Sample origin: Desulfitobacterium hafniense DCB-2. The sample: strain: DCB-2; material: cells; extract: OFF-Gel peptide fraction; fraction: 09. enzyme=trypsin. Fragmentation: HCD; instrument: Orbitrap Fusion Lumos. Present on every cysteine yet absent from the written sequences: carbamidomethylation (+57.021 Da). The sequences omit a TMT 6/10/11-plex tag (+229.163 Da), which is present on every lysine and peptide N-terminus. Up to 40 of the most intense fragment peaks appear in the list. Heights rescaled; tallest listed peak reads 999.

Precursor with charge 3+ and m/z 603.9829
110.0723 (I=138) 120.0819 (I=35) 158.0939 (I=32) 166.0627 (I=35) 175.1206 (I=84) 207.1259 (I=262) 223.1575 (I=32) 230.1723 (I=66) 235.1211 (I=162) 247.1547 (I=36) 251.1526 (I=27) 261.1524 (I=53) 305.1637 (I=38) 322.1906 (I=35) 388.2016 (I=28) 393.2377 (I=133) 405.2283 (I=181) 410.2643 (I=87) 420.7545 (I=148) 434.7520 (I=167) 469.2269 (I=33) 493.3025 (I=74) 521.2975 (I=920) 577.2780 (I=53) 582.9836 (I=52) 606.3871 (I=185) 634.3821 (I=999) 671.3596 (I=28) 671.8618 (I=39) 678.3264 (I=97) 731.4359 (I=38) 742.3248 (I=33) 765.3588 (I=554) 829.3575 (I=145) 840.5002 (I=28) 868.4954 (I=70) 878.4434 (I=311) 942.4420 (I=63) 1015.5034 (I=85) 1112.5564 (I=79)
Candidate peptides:
1) YQIPHISTGDM[Oxidation]FR (99%)
Formula: C78[13C]4H125N20[15N]O23S | Intensity explained: 92% | Bonds covered: 10 of 12 | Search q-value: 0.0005 | Source protein: Adenylate kinase (adk, B8G1Y7) | Position in protein: 24-36 | Precursor neutral mass: 1808.927 Da
What each peak is:
110.0723 → Imm-H
120.0819 → Imm-F
158.0939 → y1-NH3
175.1206 → y1
207.1259 → PH-CO internal
223.1575 → HI-CO internal
230.1723 → cleaved tag
235.1211 → PH internal
251.1526 → HI internal
305.1637 → y2-NH3
322.1906 → y2
393.2377 → b1
405.2283 → y3-CH4SO
434.7520 → b5²⁺
469.2269 → y3
493.3025 → a2
521.2975 → b2
577.2780 → y5-CH4SO
606.3871 → a3
634.3821 → b3
671.3596 → b10²⁺
671.8618 → b10²⁺+i
678.3264 → y6-CH4SO
731.4359 → b4
742.3248 → y6
765.3588 → y7-CH4SO
829.3575 → y7
840.5002 → a5
868.4954 → b5
878.4434 → y8-CH4SO
942.4420 → y8
1015.5034 → y9-CH4SO
1112.5564 → y10-CH4SO